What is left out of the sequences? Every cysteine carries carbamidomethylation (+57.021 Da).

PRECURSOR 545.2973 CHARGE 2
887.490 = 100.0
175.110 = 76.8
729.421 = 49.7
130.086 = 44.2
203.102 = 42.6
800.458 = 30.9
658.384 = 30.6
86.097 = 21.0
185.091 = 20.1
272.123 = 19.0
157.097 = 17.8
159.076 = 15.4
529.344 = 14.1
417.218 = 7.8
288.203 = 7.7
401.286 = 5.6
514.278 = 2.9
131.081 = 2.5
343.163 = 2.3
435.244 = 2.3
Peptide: TTSAAEQLLR
Match probability: 99%
Modifications: none; Calculated monoisotopic mass: 1088.5826 Da; Precursor error: -2.3 ppm; Backbone bonds with an ion: 7 of 9; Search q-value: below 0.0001; Observed mass: 1088.580 Da; Stretches of unproven order: L9-R10
What each peak is:
mz,ion
887.490,y8
175.110,a2
729.421,y6
203.102,b2
800.458,y7
658.384,y5
86.097,Imm-L/I
185.091,b2-18
272.123,b3-18
159.076,SA internal
529.344,y4
288.203,y2
401.286,y3
131.081,SA-28 internal
343.163,b4-18
435.244,y8-18^2

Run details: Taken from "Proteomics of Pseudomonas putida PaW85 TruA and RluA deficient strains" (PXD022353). Derived from Pseudomonas putida KT2440. The sample: strain: PaW85 (KT2440 isogenic); material: whole cells; genotype: rluA deletion; medium: M9 glucose + casamino acids; time: mid-log phase. Digestion enzyme: trypsin. The spectra were recorded on LTQ Orbitrap XL.